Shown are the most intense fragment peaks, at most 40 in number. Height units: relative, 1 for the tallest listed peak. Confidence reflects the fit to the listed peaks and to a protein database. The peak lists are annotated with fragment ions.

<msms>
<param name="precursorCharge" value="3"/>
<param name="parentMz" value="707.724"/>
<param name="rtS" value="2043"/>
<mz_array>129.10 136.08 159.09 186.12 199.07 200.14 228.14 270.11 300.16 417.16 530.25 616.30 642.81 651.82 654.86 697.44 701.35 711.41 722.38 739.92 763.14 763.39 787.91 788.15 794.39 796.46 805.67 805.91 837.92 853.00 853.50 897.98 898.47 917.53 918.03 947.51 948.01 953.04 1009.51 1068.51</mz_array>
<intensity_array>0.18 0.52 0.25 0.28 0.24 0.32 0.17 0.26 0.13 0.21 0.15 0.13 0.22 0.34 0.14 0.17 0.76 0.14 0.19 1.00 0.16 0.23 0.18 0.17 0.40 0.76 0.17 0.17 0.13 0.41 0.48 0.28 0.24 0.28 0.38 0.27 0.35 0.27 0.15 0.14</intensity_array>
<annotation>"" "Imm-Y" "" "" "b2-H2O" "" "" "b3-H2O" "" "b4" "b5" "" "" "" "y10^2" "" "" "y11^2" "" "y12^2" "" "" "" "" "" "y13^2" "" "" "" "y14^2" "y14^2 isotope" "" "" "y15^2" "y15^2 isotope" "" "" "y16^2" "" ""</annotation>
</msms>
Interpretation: DTAELLGIQHLLERPPYR (fairly confident)
PTMs: none | Formula: C95H153N27O28 | Theoretical neutral mass: 2120.1378 Da | Backbone bonds with an ion: 7 of 17 | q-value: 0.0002 | Neutral mass: 2120.150 Da | Residues whose order the peaks leave open: D1-T2, Q9-R18

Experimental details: Sample from Acididesulfobacillus acetoxydans. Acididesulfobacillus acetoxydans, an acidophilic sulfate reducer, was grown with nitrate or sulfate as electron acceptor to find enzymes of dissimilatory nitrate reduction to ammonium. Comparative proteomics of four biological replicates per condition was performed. Sample conditions: strain: DSM 29876; material: cells; medium: anoxic basal medium with glycerol and yeast extract; time: mid-exponential phase; treatment: nitrate as electron acceptor (20 mM nitrate). Digestion protease: trypsin. Acquisition details: instrument Orbitrap Exploris 480, fragmentation HCD.